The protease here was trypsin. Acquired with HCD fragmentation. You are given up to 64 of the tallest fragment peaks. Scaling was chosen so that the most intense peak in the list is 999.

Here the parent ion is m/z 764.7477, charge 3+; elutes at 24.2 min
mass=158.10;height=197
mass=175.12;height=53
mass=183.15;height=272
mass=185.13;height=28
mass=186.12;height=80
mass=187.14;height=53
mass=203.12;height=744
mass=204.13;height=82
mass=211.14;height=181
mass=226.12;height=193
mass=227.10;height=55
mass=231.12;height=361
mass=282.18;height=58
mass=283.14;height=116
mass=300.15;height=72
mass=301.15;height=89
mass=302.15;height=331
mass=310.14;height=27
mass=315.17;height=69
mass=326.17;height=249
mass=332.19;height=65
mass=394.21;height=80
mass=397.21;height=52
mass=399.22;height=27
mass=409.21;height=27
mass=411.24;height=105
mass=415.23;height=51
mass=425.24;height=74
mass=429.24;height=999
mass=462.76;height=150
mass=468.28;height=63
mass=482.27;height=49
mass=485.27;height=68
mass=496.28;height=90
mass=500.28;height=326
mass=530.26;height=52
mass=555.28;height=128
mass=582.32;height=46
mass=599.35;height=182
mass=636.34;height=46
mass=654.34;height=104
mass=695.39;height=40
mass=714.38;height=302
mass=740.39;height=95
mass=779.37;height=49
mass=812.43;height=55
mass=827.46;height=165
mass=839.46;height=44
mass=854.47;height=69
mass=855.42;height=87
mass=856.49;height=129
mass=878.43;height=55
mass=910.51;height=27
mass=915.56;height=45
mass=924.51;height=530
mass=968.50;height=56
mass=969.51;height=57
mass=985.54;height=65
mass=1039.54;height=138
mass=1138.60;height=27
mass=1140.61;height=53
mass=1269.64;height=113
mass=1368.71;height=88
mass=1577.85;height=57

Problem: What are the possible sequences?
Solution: {"MVALDGKPLASGEVPLDVAPQGK": "99%"}

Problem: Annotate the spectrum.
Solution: 429.24 = y(4), 203.12 = a(2), 924.51 = y(9), 231.12 = b(2), 302.15 = b(3), 500.28 = y(5), 714.38 = y(7), 183.15 = internal PL-CO, 326.17 = internal EVP, 226.12 = internal PQ, 599.35 = y(6), 211.14 = internal PL, 827.46 = y(8), 462.76 = y(9)²⁺, 555.28 = internal PLASGE, 283.14 = internal PQG, 1269.64 = b(13), 411.24 = y(4)-H2O, 496.28 = internal PLDVA, 301.15 = internal DGK, 1368.71 = b(14), 204.13 = y(2), 186.12 = y(2)-H2O, 425.24 = internal VPLD, 300.15 = internal ALD, 315.17 = y(3)-NH3, 332.19 = y(3), 282.18 = internal PLA, 1577.85 = y(16), 812.43 = b(8), 1140.61 = b(12), 530.26 = b(5), 415.23 = b(4), 582.32 = y(6)-NH3, 185.13 = internal AL, 399.22 = internal VALD

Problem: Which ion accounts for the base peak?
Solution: At m/z 429.24: y(4), corresponding to the last 4 residues (PQGK), charge 1+.